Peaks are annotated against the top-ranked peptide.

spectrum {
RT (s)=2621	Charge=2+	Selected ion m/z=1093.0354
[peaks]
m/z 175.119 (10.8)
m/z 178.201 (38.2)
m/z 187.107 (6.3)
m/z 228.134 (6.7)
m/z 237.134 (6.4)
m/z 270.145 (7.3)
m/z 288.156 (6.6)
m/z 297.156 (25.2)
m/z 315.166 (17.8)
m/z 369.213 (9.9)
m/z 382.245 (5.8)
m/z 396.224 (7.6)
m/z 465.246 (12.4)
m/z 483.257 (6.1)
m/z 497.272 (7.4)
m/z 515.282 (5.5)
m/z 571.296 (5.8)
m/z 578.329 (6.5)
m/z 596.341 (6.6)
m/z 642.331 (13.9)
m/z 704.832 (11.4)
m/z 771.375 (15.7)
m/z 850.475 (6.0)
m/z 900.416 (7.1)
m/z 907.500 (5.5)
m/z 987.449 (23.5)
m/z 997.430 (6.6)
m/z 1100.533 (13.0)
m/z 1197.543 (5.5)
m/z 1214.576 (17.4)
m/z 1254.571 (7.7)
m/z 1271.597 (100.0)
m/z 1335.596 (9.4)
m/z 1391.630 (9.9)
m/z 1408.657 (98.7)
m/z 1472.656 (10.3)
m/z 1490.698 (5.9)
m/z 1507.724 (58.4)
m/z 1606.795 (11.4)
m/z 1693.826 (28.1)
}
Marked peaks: {"175.119": "y1 +R", "1335.596": "y12", "1472.656": "y13 +H", "228.134": "b3 +AGV", "315.166": "b4 +S", "515.282": "b6 +IS", "850.475": "b9 +VVH", "907.500": "b10 +G", "571.296": "y5-CH4SO", "642.331": "y6-CH4SO", "771.375": "y7-CH4SO", "900.416": "y8-CH4SO", "987.449": "y9-CH4SO", "1100.533": "y10-CH4SO", "1214.576": "y11-CH4SO", "1271.597": "y12-CH4SO", "1408.657": "y13-CH4SO", "1507.724": "y14-CH4SO", "1606.795": "y15-CH4SO", "1693.826": "y16-CH4SO", "297.156": "b4-H2O", "497.272": "b6-H2O", "596.341": "b7-H2O"}
Likeliest peptide: AGVSISVVHGNLSEEAANQM(ox)R [0.90]
Calculated monoisotopic mass: 2184.0593 Da | Precursor mass error: -1.4 ppm | Species: Mus musculus | Measured neutral mass: 2184.056 Da

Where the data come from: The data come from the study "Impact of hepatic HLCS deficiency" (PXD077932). This one is from Mus musculus. Sample details: run type: fraction series; material: liver; genotype: Hlcs floxed; time: 24 h fasted; tmt mix: eGFP-injected control and iCre-injected Hlcs liver knockout; fraction: 7. For digestion, trypsin was used. Acquisition: HCD on Orbitrap Fusion Lumos.